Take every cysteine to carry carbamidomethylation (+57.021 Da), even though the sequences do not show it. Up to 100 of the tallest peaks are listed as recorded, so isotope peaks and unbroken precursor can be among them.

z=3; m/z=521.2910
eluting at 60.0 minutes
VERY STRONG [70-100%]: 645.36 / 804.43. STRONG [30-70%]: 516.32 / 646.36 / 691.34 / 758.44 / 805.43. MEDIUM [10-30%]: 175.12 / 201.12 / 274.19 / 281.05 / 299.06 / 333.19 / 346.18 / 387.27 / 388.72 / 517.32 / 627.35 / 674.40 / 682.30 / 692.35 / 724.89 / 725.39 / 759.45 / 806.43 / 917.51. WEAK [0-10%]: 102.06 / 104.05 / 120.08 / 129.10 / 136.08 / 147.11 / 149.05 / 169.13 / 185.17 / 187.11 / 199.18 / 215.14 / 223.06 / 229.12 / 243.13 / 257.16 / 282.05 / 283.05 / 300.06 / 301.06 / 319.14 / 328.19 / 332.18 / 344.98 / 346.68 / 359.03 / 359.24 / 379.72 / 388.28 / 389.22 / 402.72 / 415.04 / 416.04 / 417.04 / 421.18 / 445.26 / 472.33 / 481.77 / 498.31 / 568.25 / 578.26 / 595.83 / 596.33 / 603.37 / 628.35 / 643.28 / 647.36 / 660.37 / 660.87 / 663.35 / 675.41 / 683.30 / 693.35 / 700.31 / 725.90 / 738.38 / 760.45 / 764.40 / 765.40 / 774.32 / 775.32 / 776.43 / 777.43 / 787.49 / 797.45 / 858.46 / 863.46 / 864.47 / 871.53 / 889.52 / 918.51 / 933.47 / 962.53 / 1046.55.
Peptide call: IERYEIIEELVR
Certainty: secure, 99%
Modifications: none | Formula: C70H116N18O22 | Share of listed intensity explained: 67% | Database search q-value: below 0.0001 | Precursor neutral mass: 1560.851 Da | Residues whose order the peaks leave open: R3-E5
Fragment assignments: 175.12 y1 +R, 274.19 y2 +V, 387.27 y3 +L, 516.32 y4 +E, 645.36 y5 +E, 758.44 y6 +I, 379.72 y6++, 871.53 y7 +I, 660.37 y10++ +RYE, 724.89 y11++ +E, 243.13 b2 +IE, 691.34 b5 +RYE, 346.18 b5++, 804.43 b6 +I, 402.72 b6++, 917.51 b7 +I, 1046.55 b8 +E, 257.16 y2-NH3, 498.31 y4-H2O, 627.35 y5-H2O, 215.14 a2, 663.35 a5, 776.43 a6, 889.52 a7, 578.26 ERYE internal, 102.06 E immonium, 136.08 Y immonium, 346.68 b5++ M+1, 388.28 y3 M+1, 517.32 y4 M+1, 628.35 y5-H2O M+1, 646.36 y5 M+1, 647.36 y5 M+2, 660.87 y10++ M+1, 692.35 b5 M+1, 693.35 b5 M+2, 725.39 y11++ M+1, 725.90 y11++ M+2, 759.45 y6 M+1, 760.45 y6 M+2, 777.43 a6 M+1, 805.43 b6 M+1, 806.43 b6 M+2, 918.51 b7 M+1
Probably mixed in: GRGEENMLAMLAIR, charge 3, m/z 520.94; its peaks: 359.24 y3, 472.33 y4, 603.37 y5, 643.28 b6, 674.40 y6, 774.32 b7, 787.49 y7

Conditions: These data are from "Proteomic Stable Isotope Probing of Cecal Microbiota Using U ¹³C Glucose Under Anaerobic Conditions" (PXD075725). Conditions of this sample: organism: mouse cecal microbiota; treatment: 100% U-13C glucose labelling; medium: deoxygenated M9 medium with 0.3 g/L sodium thioglycolate; setting: anaerobic incubation. The digestion used trypsin. The instrument in this experiment was Orbitrap Fusion Lumos; ions were fragmented by HCD.